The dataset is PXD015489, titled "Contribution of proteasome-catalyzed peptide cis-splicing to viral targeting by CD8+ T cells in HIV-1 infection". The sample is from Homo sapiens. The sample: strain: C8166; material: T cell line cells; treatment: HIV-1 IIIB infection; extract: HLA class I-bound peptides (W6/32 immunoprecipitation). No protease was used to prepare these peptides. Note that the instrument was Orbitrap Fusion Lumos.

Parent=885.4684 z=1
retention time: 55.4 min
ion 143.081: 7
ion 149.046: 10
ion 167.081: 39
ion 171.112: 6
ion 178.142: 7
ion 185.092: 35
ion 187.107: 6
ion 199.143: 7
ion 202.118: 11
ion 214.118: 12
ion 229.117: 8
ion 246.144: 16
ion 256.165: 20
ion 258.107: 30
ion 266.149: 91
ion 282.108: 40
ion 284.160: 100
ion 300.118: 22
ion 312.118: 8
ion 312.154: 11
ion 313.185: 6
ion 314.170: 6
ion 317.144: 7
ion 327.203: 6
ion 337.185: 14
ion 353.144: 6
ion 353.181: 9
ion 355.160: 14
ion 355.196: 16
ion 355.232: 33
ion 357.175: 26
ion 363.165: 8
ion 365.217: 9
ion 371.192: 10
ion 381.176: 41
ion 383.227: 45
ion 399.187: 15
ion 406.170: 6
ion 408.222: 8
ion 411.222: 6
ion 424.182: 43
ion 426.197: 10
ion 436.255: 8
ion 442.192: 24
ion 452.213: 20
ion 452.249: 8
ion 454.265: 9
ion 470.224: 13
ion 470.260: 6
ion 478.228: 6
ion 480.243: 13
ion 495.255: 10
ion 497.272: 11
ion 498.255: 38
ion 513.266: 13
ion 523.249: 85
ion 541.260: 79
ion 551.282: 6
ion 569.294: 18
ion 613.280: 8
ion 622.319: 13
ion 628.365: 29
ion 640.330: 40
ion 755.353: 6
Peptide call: AADPSVVNL, almost certain, 99%
Elemental formula: C38H64N10O14
Theoretical neutral mass: 884.4603 Da
Precursor mass error: +0.9 ppm
Share of listed intensity explained: 56%
Cleavages seen: 6 of 8
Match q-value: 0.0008
Protein match: Kynurenine--oxoglutarate transaminase 3 (KYAT3, Q6YP21)
Residues the ladder does not order: N8-L9
What each peak is: y2 at 246.144 | y6 at 628.365 | b2 at 143.081 | b3 at 258.107 | b4 at 355.160 | b5 at 442.192 | b6 at 541.260 | b7 at 640.330 | y3-H2O at 327.203 | b5-H2O at 424.182 | b6-H2O at 523.249 | b7-H2O at 622.319 | a6 at 513.266 | internal-PSV-H2O at 266.149 | internal-DPS-H2O at 282.108 | internal-PSV at 284.160 | internal-DPS at 300.118 | internal-VVN at 313.185 | internal-PSVV at 383.227 | internal-DPSV at 399.187 | internal-PSVVN at 497.272